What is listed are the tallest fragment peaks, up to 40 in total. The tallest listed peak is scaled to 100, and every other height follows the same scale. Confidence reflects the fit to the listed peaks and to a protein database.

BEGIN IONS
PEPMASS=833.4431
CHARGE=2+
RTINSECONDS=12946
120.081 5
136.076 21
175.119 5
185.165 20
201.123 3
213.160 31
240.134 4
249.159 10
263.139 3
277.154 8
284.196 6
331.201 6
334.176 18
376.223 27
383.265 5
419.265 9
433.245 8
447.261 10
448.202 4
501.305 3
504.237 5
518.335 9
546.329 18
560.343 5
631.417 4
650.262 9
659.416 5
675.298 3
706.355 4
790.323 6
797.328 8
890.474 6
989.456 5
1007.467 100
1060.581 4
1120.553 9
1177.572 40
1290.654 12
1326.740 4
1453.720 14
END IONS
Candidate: IVYLGLPLFSDDDAK
Confidence in the match: 99%
Competing matches: none close
Mods: none
Chemical formula: C78H120N16O24
Error: +3.3 ppm
Cleavages seen: 8 of 14
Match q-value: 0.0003
Neutral mass: 1664.872 Da
Ion assignments:
120.081,imm F
136.076,imm Y
185.165,a2
201.123,y2-NH3
213.160,b2
249.159,int. YL-CO
263.139,int. VY
277.154,int. YL
284.196,int. LGL
334.176,int. YLG
376.223,b3
433.245,int. VYLG
447.261,int. YLGL
448.202,y4
504.237,y9++
518.335,a5
546.329,b5
631.417,a6
650.262,y6
659.416,b6
675.298,int. PLFSDD
797.328,y7
989.456,y9-H2O
1007.467,y9
1120.553,y10
1177.572,y11
1290.654,y12
1453.720,y13

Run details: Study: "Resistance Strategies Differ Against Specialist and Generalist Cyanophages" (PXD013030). Conditions of this sample: organism: Synechococcus; treatment: cyanophage infection. The sample was digested using trypsin. Mass spectrometer: Q Exactive. Fragmentation method: HCD.